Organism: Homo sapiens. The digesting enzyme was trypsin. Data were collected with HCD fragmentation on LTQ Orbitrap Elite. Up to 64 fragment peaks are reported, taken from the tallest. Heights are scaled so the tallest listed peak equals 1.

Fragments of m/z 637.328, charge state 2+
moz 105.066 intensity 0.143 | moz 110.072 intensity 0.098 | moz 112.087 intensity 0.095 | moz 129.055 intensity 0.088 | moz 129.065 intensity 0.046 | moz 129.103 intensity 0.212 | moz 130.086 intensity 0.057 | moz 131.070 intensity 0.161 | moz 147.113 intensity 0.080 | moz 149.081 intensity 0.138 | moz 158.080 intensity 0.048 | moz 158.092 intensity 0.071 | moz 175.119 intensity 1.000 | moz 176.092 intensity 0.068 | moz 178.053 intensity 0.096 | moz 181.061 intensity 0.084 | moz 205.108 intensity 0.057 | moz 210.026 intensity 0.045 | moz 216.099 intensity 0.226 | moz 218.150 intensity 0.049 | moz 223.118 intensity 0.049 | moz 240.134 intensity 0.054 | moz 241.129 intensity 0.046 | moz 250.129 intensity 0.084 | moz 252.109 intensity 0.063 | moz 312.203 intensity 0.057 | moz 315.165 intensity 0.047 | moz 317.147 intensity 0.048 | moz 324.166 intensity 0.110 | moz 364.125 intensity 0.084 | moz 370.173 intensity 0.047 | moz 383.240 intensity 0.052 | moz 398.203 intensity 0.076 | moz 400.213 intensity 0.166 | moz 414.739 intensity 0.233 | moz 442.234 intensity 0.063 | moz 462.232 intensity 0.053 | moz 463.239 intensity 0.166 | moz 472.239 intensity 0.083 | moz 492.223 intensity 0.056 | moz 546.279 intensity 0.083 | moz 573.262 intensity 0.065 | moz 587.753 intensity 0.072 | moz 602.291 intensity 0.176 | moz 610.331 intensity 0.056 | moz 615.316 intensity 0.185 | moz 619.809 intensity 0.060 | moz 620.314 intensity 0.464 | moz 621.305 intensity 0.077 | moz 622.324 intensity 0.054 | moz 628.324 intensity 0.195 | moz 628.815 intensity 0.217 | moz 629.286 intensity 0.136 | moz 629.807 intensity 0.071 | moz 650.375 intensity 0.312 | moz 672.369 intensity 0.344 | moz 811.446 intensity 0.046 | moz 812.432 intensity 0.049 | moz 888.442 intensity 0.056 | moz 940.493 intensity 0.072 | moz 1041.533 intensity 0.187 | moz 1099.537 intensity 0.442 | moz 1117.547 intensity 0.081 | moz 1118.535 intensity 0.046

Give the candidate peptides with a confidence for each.
SQTERPLATDR
Assignment confidence: 99%

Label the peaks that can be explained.
112.09 → Imm-R-NH3
158.09 → y(1)-NH3
175.12 → y(1)
216.10 → b(2)
317.15 → b(3)
398.20 → b(7)-NH3++
414.74 → y(7)++
442.23 → b(8)++
462.23 → y(4)
602.29 → b(5)
628.32 → prec-H2O++
628.82 → prec-NH3++
672.37 → y(6)
811.45 → y(7)-NH3
812.43 → b(7)
940.49 → y(8)-NH3
1041.53 → y(9)-NH3
1099.54 → b(10)

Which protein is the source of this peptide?
Signal-induced proliferation-associated 1-like protein 1 (SIPA1L1, O43166), residues 7 to 17.

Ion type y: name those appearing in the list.
y1, y4, y6 and y7.

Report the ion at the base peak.
m/z 175.119 corresponds to y(1), i.e. the last residue (R), charge 1+.